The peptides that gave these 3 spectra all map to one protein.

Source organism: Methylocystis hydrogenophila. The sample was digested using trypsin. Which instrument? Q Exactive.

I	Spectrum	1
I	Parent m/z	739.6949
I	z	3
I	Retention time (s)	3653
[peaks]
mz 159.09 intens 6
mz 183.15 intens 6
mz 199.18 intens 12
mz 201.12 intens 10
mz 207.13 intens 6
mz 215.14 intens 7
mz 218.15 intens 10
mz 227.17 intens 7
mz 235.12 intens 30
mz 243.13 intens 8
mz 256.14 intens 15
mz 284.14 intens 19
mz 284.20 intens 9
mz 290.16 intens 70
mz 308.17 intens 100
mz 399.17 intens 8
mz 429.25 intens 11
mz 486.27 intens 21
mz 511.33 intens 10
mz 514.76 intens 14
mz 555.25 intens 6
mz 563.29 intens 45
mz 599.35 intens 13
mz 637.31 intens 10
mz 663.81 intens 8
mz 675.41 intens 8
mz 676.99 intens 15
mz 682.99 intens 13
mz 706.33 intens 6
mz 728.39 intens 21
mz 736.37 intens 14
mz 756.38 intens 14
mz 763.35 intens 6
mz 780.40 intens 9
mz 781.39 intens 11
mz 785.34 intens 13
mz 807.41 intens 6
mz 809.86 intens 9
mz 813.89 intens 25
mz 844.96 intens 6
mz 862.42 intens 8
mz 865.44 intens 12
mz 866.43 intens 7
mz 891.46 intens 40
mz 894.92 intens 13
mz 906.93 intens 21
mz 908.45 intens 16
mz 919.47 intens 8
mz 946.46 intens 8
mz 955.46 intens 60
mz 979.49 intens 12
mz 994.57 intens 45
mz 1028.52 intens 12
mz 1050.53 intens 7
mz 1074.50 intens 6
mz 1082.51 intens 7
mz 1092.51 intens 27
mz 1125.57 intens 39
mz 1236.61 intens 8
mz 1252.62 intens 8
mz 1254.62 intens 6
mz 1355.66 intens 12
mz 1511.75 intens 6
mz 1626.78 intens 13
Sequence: GLHPWDGVTEPHYELGPNAK
ID confidence: 99%
Peak annotations: 159.09 W immonium; 201.12 y2-NH3; 207.13 int(HP-CO); 215.14 int(EL-CO); 218.15 y2; 235.12 int(HP); 243.13 int(EL); 256.14 int(PW-CO); 284.14 int(PW); 290.16 b3-H2O; 308.17 b3; 399.17 int(PWD); 429.25 y4; 486.27 y5; 514.76 y9++; 555.25 int(PWDGV); 563.29 y10++; 599.35 y6; 637.31 y17+++; 663.81 b12++; 682.99 y18+++; 706.33 b6; 728.39 y7; 756.38 y14++; 763.35 b7; 809.86 b14++; 813.89 y15++; 862.42 b8; 891.46 y8; 894.92 b16++; 906.93 y16++; 946.46 y17-H2O++; 955.46 y17++; 1028.52 y9; 1074.50 b10-H2O; 1092.51 b10; 1125.57 y10; 1236.61 y11-H2O; 1254.62 y11; 1355.66 y12; 1511.75 y14; 1626.78 y15

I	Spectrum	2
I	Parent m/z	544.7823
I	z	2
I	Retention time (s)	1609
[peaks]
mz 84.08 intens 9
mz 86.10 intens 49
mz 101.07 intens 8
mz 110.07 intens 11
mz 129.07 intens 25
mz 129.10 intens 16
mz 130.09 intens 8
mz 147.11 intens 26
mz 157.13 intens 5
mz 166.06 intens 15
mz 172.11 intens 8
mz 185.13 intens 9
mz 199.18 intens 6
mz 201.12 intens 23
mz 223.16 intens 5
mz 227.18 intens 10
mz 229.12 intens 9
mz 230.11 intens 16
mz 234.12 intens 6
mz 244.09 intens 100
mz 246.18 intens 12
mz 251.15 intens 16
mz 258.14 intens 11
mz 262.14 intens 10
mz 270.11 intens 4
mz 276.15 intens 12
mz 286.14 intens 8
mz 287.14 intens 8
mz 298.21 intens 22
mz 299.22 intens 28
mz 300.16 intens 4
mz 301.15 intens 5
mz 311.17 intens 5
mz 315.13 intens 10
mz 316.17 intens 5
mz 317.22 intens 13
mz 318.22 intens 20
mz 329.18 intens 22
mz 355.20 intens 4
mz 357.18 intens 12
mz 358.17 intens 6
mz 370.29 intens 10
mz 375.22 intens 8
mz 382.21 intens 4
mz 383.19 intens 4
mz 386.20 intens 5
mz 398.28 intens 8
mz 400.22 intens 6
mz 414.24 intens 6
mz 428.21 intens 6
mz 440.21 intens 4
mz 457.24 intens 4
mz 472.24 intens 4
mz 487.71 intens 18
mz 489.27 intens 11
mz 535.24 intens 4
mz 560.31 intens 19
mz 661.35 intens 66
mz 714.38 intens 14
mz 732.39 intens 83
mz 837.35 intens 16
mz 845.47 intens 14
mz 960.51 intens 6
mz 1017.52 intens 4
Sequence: AGDLATANVEK
ID confidence: 99%
Peak annotations: 84.08 K-NH3 immonium; 86.10 L/I immonium; 101.07 a2; 129.07 b2; 129.10 y1-H2O; 130.09 y1-NH3; 147.11 y1; 157.13 int(LA-CO); 185.13 int(LA); 201.12 int(DL-CO); 229.12 int(DL); 244.09 b3; 258.14 y2-H2O; 276.15 y2; 286.14 int(GDL); 287.14 int(TAN); 300.16 int(DLA); 329.18 a4; 357.18 b4; 358.17 int(ATAN); 375.22 y3; 386.20 int(TANV); 400.22 a5; 414.24 y8-H2O++; 428.21 b5; 472.24 y4-NH3; 489.27 y4; 560.31 y5; 661.35 y6; 714.38 y7-H2O; 732.39 y7; 845.47 y8; 960.51 y9; 1017.52 y10

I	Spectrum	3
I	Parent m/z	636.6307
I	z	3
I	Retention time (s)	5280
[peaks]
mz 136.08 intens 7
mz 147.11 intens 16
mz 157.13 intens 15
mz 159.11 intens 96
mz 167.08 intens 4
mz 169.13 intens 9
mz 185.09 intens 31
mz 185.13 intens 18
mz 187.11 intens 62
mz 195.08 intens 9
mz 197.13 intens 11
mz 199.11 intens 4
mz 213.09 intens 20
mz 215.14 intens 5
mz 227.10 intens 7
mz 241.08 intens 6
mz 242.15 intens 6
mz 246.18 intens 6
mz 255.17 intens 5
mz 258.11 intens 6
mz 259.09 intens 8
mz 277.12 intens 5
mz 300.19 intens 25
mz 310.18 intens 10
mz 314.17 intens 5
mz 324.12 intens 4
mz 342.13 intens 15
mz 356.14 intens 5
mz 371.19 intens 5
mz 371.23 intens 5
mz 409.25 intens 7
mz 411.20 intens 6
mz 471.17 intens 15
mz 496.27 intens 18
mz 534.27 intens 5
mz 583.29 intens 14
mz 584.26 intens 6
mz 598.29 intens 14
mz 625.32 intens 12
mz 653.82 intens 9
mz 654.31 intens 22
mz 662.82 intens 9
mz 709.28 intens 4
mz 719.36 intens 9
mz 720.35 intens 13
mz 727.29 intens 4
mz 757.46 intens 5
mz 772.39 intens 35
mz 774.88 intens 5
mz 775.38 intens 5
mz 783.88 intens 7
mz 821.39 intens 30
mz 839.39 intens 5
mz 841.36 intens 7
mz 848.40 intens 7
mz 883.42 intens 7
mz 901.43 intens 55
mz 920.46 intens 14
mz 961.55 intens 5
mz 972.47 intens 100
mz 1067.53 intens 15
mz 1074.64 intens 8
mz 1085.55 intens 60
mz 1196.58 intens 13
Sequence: DPEEIQEFVTHSWYK
ID confidence: 99%
Peak annotations: 136.08 Y immonium; 147.11 y1; 185.09 a2; 195.08 b2-H2O; 213.09 b2; 310.18 y2; 324.12 b3-H2O; 342.13 b3; 356.14 int(PEE); 411.20 y6++; 471.17 b4; 534.27 y8++; 583.29 y4; 598.29 y14+++; 653.82 y10-H2O++; 662.82 y10++; 719.36 y11++; 720.35 y5; 774.88 y12-H2O++; 775.38 y12-H2O++ M+1; 783.88 y12++; 821.39 y6; 839.39 y13-H2O++; 841.36 b7; 848.40 y13++; 920.46 y7; 1067.53 y8; 1196.58 y9
Probable co-eluting peptide: SVIAEFESYVK, 2+, precursor 636.33. Ions: 187.11 b2; 246.18 y2; 300.19 b3; 409.25 y3; 496.27 y4; 625.32 y5; 772.39 y6; 901.43 y7; 972.47 y8; 1085.55 y9

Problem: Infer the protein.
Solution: Uptake hydrogenase large subunit (EHO51_17480, A0A3G8MAN2, Methylocystis rosea).

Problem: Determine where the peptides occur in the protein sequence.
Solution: DPEEIQEFVTHSWYK (366-380), GLHPWDGVTEPHYELGPNAK (387-406), AGDLATANVEK (505-515).

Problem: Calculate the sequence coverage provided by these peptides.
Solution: A total of 46 of 623 residues (7%).